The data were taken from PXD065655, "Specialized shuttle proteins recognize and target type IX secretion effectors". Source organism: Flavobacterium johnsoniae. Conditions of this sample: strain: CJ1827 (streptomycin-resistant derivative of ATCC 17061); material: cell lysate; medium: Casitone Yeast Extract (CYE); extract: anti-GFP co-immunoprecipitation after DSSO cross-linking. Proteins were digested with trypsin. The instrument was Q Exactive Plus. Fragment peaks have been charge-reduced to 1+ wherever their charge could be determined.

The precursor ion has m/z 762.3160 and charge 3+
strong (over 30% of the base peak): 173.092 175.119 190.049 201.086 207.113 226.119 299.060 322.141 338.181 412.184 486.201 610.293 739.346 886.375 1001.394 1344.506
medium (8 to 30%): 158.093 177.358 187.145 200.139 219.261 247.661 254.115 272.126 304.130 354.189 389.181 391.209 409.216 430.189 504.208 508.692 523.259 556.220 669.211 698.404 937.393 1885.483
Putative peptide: EAAYSAITAGSDM[+15.9949]DM[+15.9949]ESNAYR - 99%
Modified residues: oxidation on M13 and oxidation on M15; Formula: C92H141N25O39S2; Calculated mass: 2283.9260 Da; Error: +0.1 ppm; Explained intensity: 60%; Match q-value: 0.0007
Identified fragments:
  158.093 y1-NH3
  173.092 a2
  175.119 y1
  201.086 b2
  254.115 b3-H2O
  272.126 b3
  304.130 internal-AYS-H2O
  322.141 internal-AYS
  338.181 y2
  391.209 y3-H2O
  409.216 y3
  504.208 b5-H2O
  523.259 y4
  610.293 y5
  739.346 y6
  886.375 y7
  937.393 y8-CH4SO
  1001.394 y8